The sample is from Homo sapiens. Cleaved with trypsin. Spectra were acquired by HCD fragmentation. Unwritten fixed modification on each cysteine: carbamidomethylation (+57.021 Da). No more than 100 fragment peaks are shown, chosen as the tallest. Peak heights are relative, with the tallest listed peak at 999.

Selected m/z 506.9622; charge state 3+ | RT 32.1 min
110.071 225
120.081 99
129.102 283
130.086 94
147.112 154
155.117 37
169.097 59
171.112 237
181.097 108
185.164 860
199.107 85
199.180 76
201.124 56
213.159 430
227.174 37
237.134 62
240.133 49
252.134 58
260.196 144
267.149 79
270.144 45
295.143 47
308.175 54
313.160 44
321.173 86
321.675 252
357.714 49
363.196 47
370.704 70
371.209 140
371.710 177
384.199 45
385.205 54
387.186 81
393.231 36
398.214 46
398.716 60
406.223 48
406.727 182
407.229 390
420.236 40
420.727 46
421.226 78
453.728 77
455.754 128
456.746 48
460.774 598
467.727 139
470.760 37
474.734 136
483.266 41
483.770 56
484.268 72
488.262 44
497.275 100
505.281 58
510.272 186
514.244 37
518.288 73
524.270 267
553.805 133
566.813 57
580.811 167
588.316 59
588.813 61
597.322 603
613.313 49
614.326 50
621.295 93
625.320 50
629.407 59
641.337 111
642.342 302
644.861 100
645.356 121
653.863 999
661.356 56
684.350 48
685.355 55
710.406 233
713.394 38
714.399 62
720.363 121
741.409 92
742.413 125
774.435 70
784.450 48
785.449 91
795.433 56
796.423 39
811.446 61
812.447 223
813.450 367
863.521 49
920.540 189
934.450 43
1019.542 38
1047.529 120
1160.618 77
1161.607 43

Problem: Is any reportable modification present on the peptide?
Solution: No, there is none to report.

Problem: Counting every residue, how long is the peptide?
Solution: 14 residues in total.

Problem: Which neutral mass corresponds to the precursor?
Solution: 1517.865 Da, obtained as 3 × (m/z − 1.00728).

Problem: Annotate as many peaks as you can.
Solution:
147.112	y1 +K
260.196	y2 +L
629.407	y5 +RNV
863.521	y7 +PH
920.540	y8 +G
460.774	y8²⁺
518.288	y9²⁺ +D
553.805	y10²⁺ +A
597.322	y11²⁺ +S
653.863	y12²⁺ +L
710.406	y13²⁺ +L
213.159	b2 +VL
1160.618	b11
580.811	b11²⁺
129.102	y1-H2O
130.086	y1-NH3
588.316	y11-H2O²⁺
588.813	y11-NH3²⁺
644.861	y12-H2O²⁺
645.356	y12-NH3²⁺
185.164	a2
199.180	int(LL-CO)
201.124	int(LS)
227.174	int(LL)
387.186	int(LSAD)
110.071	imm. H

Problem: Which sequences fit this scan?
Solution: VLLSADGPHRNVLK 0.99

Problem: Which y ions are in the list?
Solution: y1, y2, y5, y7, y8, y9, y10, y11, y12 and y13.

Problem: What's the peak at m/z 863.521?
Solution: Peak m/z 863.521 -> y7: the last 7 residues (PHRNVLK), charge 1+.